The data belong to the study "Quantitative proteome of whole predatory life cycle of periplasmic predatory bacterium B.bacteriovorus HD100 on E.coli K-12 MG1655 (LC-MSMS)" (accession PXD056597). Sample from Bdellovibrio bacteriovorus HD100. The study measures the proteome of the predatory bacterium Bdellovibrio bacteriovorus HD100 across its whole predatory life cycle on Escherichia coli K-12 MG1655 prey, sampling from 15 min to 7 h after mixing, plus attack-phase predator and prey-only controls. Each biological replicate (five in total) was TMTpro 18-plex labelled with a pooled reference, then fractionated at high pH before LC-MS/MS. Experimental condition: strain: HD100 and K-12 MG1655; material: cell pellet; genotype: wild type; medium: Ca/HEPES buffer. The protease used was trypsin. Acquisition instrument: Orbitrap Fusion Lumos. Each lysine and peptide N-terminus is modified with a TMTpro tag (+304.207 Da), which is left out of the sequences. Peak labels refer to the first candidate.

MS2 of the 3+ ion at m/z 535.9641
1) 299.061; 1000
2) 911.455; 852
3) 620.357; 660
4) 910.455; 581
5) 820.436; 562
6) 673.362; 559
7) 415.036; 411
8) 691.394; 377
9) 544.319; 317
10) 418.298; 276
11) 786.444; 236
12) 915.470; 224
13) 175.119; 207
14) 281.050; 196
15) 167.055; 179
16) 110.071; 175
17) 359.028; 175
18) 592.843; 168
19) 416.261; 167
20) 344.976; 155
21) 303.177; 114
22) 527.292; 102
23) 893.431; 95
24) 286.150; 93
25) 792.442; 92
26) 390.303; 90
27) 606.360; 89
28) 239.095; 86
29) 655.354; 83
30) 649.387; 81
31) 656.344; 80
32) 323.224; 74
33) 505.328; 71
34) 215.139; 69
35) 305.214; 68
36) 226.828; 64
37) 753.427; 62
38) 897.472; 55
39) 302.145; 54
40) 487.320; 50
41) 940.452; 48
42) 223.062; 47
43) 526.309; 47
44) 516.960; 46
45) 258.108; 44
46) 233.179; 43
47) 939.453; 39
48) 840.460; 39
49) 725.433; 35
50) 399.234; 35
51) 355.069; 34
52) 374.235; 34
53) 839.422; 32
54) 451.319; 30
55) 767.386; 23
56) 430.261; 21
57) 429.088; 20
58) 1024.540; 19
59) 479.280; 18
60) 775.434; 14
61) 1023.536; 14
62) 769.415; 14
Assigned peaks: 175.119 [y1]; 303.177 [y2]; 416.261 [y3]; 544.319 [y4]; 673.362 [y5]; 786.444 [y6]; 418.298 [b1]; 505.328 [b2]; 620.357 [b3]; 691.394 [b4]; 820.436 [b5]; 286.150 [y2-NH3]; 399.234 [y3-NH3]; 526.309 [y4-H2O]; 527.292 [y4-NH3]; 655.354 [y5-H2O]; 769.415 [y6-NH3]; 897.472 [y7-H2O]; 487.320 [b2-H2O]; 390.303 [a1]; 792.442 [a5]; 258.108 [internal-EQ]; 305.214 [cleaved tag]
Top candidate: ISDAEIEQLQR - very high
Elemental formula: C62[13C]7H117N17[15N]2O24 | Precursor error: +0.6 ppm | Observed mass: 1604.870 Da